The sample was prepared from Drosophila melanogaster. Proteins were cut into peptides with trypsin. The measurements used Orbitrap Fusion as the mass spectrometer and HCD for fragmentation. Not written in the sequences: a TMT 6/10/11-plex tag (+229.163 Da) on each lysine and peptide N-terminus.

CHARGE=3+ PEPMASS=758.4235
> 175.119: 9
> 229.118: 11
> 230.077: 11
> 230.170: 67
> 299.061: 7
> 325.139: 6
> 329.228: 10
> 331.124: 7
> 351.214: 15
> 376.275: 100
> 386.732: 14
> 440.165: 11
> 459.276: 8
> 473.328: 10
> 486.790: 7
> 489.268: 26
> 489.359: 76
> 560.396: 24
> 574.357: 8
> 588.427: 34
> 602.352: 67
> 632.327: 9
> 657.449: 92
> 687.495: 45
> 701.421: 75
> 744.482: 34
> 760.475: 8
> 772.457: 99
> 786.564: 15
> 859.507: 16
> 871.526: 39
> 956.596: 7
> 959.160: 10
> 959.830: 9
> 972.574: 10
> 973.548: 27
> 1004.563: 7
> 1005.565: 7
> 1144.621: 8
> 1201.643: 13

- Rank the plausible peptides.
  MGAIVAVTGDGVNDSPALK [99%]

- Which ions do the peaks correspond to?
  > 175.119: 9 [?]
> 229.118: 11 [?]
> 230.077: 11 [internal-ND]
> 230.170: 67 [whole tag]
> 299.061: 7 [?]
> 325.139: 6 [?]
> 329.228: 10 [y4²⁺]
> 331.124: 7 [internal-TGDG]
> 351.214: 15 [?]
> 376.275: 100 [y1]
> 386.732: 14 [?]
> 440.165: 11 [?]
> 459.276: 8 [?]
> 473.328: 10 [?]
> 486.790: 7 [?]
> 489.268: 26 [b3]
> 489.359: 76 [y2]
> 560.396: 24 [y3]
> 574.357: 8 [a4]
> 588.427: 34 [?]
> 602.352: 67 [b4]
> 632.327: 9 [?]
> 657.449: 92 [y4]
> 687.495: 45 [?]
> 701.421: 75 [b5]
> 744.482: 34 [y5]
> 760.475: 8 [?]
> 772.457: 99 [b6]
> 786.564: 15 [?]
> 859.507: 16 [y6]
> 871.526: 39 [b7]
> 956.596: 7 [?]
> 959.160: 10 [?]
> 959.830: 9 [?]
> 972.574: 10 [b8]
> 973.548: 27 [y7]
> 1004.563: 7 [?]
> 1005.565: 7 [?]
> 1144.621: 8 [b10]
> 1201.643: 13 [b11]

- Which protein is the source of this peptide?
  Sodium/potassium-transporting ATPase subunit alpha (Atpalpha, P13607), residues 726 to 744; it is shared, with other genes numbering 4.

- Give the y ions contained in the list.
  y1, y2, y3, y4, y5, y6 and y7.